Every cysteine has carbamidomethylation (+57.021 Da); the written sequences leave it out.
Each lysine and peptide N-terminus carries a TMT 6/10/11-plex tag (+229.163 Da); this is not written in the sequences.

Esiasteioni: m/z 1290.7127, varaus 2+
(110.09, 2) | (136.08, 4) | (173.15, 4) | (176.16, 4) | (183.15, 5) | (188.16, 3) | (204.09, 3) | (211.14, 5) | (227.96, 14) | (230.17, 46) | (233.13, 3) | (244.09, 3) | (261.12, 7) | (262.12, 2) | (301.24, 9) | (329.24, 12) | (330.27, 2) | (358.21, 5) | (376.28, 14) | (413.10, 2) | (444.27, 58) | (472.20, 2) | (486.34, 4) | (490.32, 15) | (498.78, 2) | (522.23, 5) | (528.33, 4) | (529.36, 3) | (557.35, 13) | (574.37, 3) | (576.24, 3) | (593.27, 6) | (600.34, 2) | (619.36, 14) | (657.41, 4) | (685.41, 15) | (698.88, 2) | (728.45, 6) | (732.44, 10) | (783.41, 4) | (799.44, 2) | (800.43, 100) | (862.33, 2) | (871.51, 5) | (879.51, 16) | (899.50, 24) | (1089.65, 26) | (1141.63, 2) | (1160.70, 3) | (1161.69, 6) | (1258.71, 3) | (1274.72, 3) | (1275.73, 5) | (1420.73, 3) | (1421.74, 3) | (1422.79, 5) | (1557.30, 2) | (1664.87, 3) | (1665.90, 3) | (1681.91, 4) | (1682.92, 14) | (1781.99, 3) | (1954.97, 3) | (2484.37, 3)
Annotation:
376.28: y1+ +K
490.32: y2+ +N
619.36: y3+ +E
732.44: y4+ +L
879.51: y5+ +F
1089.65: y7+ +PI
1681.91: y12+
329.24: b1+ +V
444.27: b2+ +D
557.35: b3+ +I
685.41: b4+ +Q
800.43: b5+ +D
899.50: b6+ +V
1420.73: b10+
1664.87: y12-NH3+
783.41: b5-NH3+
301.24: a1+
529.36: a3+
657.41: a4+
871.51: a6+
183.15: internal-PI-CO
211.14: internal-PI
233.13: internal-PY-CO
244.09: internal-QD
261.12: internal-PY
262.12: internal-FN
358.21: internal-PIF
472.20: internal-DIQD
522.23: internal-PYFN
593.27: internal-PYFNA
600.34: internal-PIFLE
136.08: Imm-Y
230.17: tag ion
1421.74: b10+ iso1
Proposed peptide: VDIQDVPYFNAPIFLENK - 99%
Elemental formula: C116[13C]8H188N24[15N]2O33; Calculated mass: 2579.4041 Da; Cleavages seen: 13 of 17; Neutral mass: 2579.411 Da

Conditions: Origin (species): Drosophila melanogaster. Digestion: trypsin. For these measurements the instrument was Orbitrap Fusion and fragmentation was done by HCD.